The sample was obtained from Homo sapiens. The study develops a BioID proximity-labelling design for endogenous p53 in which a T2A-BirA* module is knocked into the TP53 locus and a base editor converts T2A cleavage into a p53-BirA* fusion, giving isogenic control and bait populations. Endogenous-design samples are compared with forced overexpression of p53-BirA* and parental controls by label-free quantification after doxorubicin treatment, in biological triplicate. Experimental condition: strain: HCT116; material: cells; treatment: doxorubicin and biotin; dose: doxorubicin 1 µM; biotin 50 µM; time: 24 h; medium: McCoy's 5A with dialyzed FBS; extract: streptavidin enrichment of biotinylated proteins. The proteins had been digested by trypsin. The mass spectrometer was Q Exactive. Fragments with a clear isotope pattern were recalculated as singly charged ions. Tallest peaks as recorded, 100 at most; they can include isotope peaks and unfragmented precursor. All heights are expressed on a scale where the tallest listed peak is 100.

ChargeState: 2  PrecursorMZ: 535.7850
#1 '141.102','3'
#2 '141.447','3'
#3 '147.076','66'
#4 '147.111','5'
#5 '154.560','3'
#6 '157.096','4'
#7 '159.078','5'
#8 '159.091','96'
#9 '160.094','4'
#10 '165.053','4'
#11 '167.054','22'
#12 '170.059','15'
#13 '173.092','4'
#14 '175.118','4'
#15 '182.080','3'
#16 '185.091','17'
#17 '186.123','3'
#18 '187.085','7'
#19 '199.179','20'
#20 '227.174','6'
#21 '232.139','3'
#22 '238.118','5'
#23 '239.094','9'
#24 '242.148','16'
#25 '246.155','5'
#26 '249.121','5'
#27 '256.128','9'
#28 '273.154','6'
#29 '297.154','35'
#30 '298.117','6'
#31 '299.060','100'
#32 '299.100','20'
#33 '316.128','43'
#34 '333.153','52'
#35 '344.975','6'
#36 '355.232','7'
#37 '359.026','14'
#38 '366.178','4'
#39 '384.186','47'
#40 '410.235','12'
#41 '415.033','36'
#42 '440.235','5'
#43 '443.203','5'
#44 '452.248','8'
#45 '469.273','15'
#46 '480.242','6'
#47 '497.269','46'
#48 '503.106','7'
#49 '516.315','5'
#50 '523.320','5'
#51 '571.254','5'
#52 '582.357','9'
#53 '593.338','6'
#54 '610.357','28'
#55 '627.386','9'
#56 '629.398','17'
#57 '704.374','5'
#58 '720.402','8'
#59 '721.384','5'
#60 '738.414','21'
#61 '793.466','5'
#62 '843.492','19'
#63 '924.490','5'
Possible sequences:
1) SPAQILQWQ [very strong, 99%]
Modified residues: none | Formula: C49H75N13O14 | Calculated mass: 1069.5556 Da | Intensity explained: 61% | Backbone bonds with an ion: 7 of 8 | Species: Bos taurus | Specificity: one end was not made by the enzyme
Identified fragments:
mz,ion
147.076,y1
157.096,a2
159.091,imm. W
160.094,imm. W 13C
185.091,b2
199.179,int(IL-CO)
227.174,int(IL)
238.118,b3-H2O
242.148,int(QI)
256.128,b3
297.154,int(PAQ)
316.128,y2-NH3
333.153,y2
355.232,int(QIL)
366.178,b4-H2O
384.186,b4
410.235,int(PAQI)
443.203,y3-H2O
469.273,a5
480.242,b5-NH3
497.269,b5
523.320,int(PAQIL)
582.357,a6
610.357,b6
720.402,b7-H2O
721.384,b7-NH3
738.414,b7
924.490,b8